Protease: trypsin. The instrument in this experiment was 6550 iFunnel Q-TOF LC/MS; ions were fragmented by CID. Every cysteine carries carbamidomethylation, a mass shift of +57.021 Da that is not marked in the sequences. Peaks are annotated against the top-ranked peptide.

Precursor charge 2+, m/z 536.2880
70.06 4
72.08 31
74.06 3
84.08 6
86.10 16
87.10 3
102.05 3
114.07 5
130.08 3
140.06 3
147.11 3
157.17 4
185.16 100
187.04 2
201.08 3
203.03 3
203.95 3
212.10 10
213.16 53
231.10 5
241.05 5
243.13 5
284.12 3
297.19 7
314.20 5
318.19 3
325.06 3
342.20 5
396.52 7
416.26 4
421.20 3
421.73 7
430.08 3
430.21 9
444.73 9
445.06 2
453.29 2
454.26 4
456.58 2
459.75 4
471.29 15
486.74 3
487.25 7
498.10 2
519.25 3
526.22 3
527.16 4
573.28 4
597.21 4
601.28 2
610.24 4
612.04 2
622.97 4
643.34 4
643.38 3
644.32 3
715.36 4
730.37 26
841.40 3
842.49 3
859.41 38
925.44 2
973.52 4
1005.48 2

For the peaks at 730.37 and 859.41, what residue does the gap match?
The gap amounts to 129.04; the matching residue is glutamate (E) at residue mass 129.04.

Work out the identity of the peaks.
147.11 (y1 +K), 471.29 (y4 +PNL), 643.34 (y6 +GD), 730.37 (y7 +S), 859.41 (y8 +E), 430.21 (y8++), 213.16 (b2 +VL), 342.20 (b3 +E), 601.28 (b6 +SGD), 454.26 (y4-NH3), 841.40 (y8-H2O), 421.20 (y8-H2O++), 185.16 (a2), 212.10 (int PN), 243.13 (int LE), 70.06 (imm. P), 72.08 (imm. V), 86.10 (imm. L/I), 87.10 (imm. L/I isotope)

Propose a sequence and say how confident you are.
- VLESGDPNLK, very strong, 99%

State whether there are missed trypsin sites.
Zero.

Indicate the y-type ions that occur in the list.
y1, y4, y6, y7 and y8.

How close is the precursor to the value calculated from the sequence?
Compared with the calculated m/z (536.2877), the error amounts to +0.6 ppm.

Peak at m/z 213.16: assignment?
The annotation at m/z 213.16 is b2, which stands for the first 2 residues (VL), charge 1+.